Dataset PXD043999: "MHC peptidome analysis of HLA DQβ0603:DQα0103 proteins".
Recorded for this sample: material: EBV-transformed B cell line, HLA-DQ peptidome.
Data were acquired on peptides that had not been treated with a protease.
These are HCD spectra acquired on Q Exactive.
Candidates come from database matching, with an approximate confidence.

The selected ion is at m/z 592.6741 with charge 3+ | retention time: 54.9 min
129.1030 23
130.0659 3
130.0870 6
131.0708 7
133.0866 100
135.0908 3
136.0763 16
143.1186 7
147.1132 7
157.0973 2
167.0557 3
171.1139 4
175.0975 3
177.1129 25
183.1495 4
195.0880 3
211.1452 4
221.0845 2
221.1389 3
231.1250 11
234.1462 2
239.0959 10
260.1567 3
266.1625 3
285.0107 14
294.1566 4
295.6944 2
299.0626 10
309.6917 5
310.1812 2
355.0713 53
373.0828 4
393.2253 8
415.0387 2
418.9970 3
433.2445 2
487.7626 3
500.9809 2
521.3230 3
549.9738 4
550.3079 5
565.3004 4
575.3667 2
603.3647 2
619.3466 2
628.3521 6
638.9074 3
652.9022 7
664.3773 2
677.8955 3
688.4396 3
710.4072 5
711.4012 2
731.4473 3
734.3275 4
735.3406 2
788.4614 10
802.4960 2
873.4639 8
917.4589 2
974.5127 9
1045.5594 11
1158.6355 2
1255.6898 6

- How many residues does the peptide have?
  A total of 15 residues.

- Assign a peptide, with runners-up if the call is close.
  KHGVVPLATYMRIYK - 99%

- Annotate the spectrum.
  129.1030 → y1-H2O
130.0870 → y1-NH3
136.0763 → immonium Y
147.1132 → y1
266.1625 → b2
294.1566 → HGV internal
309.6917 → b6++
310.1812 → y2
393.2253 → HGVV internal
487.7626 → y7++
521.3230 → b5
549.9738 → y14+++
550.3079 → y14+++ M+1
619.3466 → y10-H2O++
628.3521 → y10++
677.8955 → y11++
710.4072 → y5
731.4473 → b7
802.4960 → b8
873.4639 → y6
974.5127 → y7
1045.5594 → y8
1158.6355 → y9
1255.6898 → y10